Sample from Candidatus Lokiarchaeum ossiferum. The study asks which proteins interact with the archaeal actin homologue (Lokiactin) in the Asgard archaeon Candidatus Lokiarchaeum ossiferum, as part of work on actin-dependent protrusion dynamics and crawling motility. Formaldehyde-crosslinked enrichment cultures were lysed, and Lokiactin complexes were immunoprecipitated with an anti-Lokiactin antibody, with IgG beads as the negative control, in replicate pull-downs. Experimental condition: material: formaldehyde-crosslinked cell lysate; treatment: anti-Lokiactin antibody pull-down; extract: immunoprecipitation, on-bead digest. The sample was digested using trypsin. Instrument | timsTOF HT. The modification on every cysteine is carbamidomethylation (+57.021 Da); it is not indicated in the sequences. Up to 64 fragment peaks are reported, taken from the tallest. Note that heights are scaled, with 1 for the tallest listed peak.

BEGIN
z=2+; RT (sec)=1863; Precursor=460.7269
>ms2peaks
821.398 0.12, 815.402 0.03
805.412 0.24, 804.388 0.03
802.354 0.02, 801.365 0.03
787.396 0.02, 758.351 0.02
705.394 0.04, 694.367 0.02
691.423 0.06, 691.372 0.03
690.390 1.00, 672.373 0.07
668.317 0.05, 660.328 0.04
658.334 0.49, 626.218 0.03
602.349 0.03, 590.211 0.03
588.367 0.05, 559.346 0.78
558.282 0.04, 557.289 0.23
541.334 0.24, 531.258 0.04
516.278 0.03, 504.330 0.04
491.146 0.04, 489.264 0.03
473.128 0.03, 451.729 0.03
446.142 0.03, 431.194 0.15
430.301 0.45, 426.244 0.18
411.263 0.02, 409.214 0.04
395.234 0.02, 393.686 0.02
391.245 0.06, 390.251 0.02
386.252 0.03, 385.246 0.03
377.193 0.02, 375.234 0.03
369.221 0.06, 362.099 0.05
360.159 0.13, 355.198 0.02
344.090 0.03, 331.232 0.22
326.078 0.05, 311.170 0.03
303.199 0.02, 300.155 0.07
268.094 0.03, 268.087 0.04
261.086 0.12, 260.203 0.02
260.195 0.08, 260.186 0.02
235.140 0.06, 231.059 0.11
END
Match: DDMEVALK
Match probability: 99%
Modifications: none | Chemical formula: C38H65N9O15S | Precursor error: +7.8 ppm | Matched intensity: 60% | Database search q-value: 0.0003 | Source protein: 50S ribosomal protein L1 (NEF87_004208, A0ABY6HWL4) | Location: 80-87 | Observed mass: 919.439 Da | Order taken from the database: L7-K8
Peak assignments: 690.39 (y6) | 559.35 (y5) | 430.30 (y4) | 541.33 (y5-18) | 805.41 (y7) | 331.23 (y3) | 431.19 (int. MEVA) | 360.16 (int. MEV) | 231.06 (b2) | 260.20 (y2) | 300.16 (int. EVA) | 672.37 (y6-18) | 362.10 (b3) | 491.15 (b4) | 473.13 (b4-18) | 344.09 (b3-18) | 590.21 (b5) | 787.40 (y7-18)